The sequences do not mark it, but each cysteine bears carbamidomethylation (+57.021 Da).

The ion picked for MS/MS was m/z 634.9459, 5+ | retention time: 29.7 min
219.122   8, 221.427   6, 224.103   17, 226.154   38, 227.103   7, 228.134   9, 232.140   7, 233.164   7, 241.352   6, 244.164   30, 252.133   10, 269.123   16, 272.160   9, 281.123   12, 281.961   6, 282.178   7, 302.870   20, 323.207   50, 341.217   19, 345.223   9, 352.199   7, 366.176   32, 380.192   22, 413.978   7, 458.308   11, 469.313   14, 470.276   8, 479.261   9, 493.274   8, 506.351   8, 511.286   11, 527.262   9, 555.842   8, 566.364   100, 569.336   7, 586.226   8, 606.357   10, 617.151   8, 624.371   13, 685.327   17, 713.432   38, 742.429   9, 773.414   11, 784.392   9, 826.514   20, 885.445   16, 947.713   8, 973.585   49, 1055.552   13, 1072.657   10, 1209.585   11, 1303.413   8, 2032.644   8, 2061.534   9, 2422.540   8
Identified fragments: [(244.164, "y2"), (469.313, "y4"), (566.364, "y5"), (713.432, "y6"), (826.514, "y7"), (973.585, "y8"), (1072.657, "y9"), (742.429, "y14^2"), (624.371, "b6"), (1209.585, "b12"), (226.154, "y2-18"), (606.357, "b6-18"), (228.134, "int. LGG"), (252.133, "int. PPG"), (269.123, "int. PGN"), (323.207, "int. PKP"), (341.217, "int. NIL"), (366.176, "int. PPGN"), (470.276, "int. FPPK"), (479.261, "int. PPGNI"), (511.286, "int. PKPST"), (586.226, "int. PPGSSC")]
Top hit: IPKPSTPPGSSCPPGNILGGPSVFIFPPKPK (fairly confident)
Mods: only the fixed ones
Chemical formula: C148H232N36O39S
Theoretical neutral mass: 3169.6998 Da
Intensity explained: 61%
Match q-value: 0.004
Observed mass: 3169.693 Da
Order not shown by the fragments: I1-T6, P7-C12, P13-I17, L18-S22, P28-K29, P30-K31

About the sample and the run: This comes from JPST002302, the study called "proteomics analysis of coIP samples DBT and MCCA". The analysed material came from Mus musculus. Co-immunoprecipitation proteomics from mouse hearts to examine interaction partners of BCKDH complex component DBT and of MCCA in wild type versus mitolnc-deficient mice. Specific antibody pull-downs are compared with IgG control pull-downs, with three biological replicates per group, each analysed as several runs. Sample details: genotype: wild type; treatment: IgG control pull-down. Cleaved with trypsin. Acquired on Q Exactive with HCD.